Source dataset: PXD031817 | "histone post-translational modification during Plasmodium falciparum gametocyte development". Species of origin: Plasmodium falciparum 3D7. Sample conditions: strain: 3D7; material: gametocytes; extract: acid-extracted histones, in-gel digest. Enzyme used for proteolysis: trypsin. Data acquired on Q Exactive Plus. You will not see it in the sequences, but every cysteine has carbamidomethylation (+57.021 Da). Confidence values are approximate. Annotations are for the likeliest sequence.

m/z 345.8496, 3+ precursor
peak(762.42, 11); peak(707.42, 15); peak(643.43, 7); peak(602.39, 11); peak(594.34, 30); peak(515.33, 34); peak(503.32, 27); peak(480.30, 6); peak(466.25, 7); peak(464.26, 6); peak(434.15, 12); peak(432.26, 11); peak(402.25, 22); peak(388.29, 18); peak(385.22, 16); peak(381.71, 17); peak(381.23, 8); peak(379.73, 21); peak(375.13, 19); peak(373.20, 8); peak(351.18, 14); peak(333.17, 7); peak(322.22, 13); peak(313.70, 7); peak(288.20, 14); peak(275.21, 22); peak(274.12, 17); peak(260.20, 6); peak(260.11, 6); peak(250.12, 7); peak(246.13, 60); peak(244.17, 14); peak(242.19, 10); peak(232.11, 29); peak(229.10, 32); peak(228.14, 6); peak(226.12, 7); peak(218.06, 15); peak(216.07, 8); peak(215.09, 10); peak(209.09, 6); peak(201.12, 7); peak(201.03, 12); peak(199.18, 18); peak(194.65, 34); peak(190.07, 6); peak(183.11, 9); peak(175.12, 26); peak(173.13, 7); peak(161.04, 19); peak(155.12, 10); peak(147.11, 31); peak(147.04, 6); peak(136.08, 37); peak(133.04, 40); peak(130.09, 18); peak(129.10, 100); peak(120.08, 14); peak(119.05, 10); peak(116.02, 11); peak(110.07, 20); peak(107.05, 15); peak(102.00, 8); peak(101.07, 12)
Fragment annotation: 147.11 is y1, 275.21 is y2, 388.29 is y3, 194.65 is y3++, 503.32 is y4, 602.39 is y5, 762.42 is y6, 381.71 is y6++, 274.12 is b2, 434.15 is b3, 129.10 is y1-H2O, 130.09 is y1-NH3, 373.20 is y6-NH3++, 133.04 is a1, 246.13 is a2, 375.13 is int(CVD)
Peptide call: CICVDLKK, high, 99%
Matched intensity: 41%
From protein: Gametocyte surface protein P230 (PFS230, P68874)
Location: 1532-1539
Stretches of unproven order: C1-I2
Probably mixed in: GCILNVHPK, charge 3, m/z 346.52; its peaks: 218.06 is b2, 244.17 is y2, 381.23 is y3, 480.30 is y4, 594.34 is y5, 707.42 is y6